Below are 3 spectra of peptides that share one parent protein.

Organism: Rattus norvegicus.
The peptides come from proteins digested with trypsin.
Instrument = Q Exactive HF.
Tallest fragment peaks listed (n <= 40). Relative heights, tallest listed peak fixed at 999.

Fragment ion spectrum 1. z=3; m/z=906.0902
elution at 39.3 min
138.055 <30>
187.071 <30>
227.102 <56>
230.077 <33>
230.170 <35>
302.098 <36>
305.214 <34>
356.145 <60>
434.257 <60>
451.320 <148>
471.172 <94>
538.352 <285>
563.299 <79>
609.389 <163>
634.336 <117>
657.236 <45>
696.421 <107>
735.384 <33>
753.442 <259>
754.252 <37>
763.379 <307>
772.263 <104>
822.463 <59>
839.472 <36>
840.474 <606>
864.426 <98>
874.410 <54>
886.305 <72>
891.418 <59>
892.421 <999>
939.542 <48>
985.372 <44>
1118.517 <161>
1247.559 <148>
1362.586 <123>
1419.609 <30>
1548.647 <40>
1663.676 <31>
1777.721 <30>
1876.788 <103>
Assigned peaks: internal GE 187.071, internal EP 227.102, internal DN 230.077, internal EDG 302.098, whole tag 305.214, internal EEP 356.145, b1 434.257, y1 451.320, internal PEED 471.172, y2 538.352, b2 563.299, y3 609.389, b3 634.336, internal PEEDGE 657.236, y4 696.421, a4 735.384, y5 753.442, b4 763.379, y6-H2O 822.463, y6 840.474, a5 864.426, b5-H2O 874.410, b5 892.421, y7 939.542, b7 1118.517, b8 1247.559, b9 1362.586, b10 1419.609, b11 1548.647, b12 1663.676, b13 1777.721, b14 1876.788
Matches:
1) [TMTpro]-EEAEEPEEDGEDNVSGSASK[TMTpro] (confident)

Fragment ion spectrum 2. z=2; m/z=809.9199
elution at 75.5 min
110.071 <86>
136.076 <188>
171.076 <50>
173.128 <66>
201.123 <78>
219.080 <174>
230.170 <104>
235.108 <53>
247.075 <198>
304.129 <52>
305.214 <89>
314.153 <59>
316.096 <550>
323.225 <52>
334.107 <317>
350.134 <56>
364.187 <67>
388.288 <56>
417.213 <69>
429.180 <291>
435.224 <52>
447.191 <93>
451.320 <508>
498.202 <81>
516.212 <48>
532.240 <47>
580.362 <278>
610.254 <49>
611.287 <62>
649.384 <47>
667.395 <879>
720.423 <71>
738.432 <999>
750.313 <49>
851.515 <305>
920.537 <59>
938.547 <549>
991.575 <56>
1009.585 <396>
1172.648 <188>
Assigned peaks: immonium Y 136.076, internal SL-CO 173.128, internal SL 201.123, a2 219.080, internal YA 235.108, b2 247.075, whole tag 305.214, b3-H2O 316.096, b3 334.107, internal SLY 364.187, b4-H2O 429.180, internal SLYA 435.224, b4 447.191, y1 451.320, y2 580.362, b5 610.254, y3-H2O 649.384, y3 667.395, y4-H2O 720.423, y4 738.432, b7-H2O 750.313, y5 851.515, y6-H2O 920.537, y6 938.547, y7-H2O 991.575, y7 1009.585, y8 1172.648
Matches:
1) DMSLYASLASEK[TMTpro] (confident)

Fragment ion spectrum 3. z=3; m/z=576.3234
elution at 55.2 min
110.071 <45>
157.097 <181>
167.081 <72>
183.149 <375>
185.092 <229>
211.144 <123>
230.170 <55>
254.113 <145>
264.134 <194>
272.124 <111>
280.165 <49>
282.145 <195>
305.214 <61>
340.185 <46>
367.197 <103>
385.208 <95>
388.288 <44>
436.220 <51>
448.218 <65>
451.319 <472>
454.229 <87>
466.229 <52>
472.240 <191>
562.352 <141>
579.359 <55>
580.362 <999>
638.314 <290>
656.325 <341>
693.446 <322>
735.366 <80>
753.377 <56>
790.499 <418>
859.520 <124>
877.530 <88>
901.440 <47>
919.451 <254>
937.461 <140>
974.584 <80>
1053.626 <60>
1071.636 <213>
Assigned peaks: a2 157.097, b2-H2O 167.081, internal PI-CO 183.149, b2 185.092, internal PI 211.144, b3-H2O 254.113, internal PSP-H2O 264.134, b3 272.124, internal PSP 282.145, whole tag 305.214, internal PIE 340.185, b4-H2O 367.197, b4 385.208, y1 451.319, b5-H2O 454.229, internal PSPPS 466.229, b5 472.240, y2-H2O 562.352, y2 580.362, b7-H2O 638.314, b7 656.325, y3 693.446, b8-H2O 735.366, b8 753.377, y4 790.499, y5-H2O 859.520, y5 877.530, b10-H2O 919.451, b10 937.461, y6 974.584, y7-H2O 1053.626, y7 1071.636
Matches:
1) SPSLSPSPPSPIEK[TMTpro] (fairly confident)

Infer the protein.
Microtubule-associated protein 1B (Map1b, P15205).